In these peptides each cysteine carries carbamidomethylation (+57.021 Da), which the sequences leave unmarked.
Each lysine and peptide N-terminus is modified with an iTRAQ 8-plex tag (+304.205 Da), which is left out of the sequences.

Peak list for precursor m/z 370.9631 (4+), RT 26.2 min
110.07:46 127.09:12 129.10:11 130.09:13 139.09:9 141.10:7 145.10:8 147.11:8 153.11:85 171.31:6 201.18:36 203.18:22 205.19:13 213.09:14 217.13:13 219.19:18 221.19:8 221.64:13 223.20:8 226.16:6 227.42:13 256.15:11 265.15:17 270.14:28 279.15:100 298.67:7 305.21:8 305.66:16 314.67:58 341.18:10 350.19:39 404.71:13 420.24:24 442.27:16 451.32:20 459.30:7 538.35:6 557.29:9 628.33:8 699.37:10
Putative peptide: N(deam)HAAPFSK - confident, 99%
Mass error: -4.2 ppm; Stretches of unproven order: P5-F6
Peak assignments: imm(H) = 110.07; y(1)^2+ = 226.16; b(2)-H2O^2+ = 270.14; b(2)^2+ = 279.15; whole tag = 305.21; b(3)-H2O^2+ = 305.66; b(3)^2+ = 314.67; b(4)-H2O^2+ = 341.18; b(4)^2+ = 350.19; b(1) = 420.24; y(1) = 451.32; y(2) = 538.35; b(2) = 557.29; b(3) = 628.33; b(4) = 699.37

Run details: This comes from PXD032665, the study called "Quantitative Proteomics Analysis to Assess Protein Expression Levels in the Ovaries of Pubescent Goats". Sample species: Capra hircus. Peptides were produced with trypsin as the protease. Mass spectrometer used: Q Exactive HF.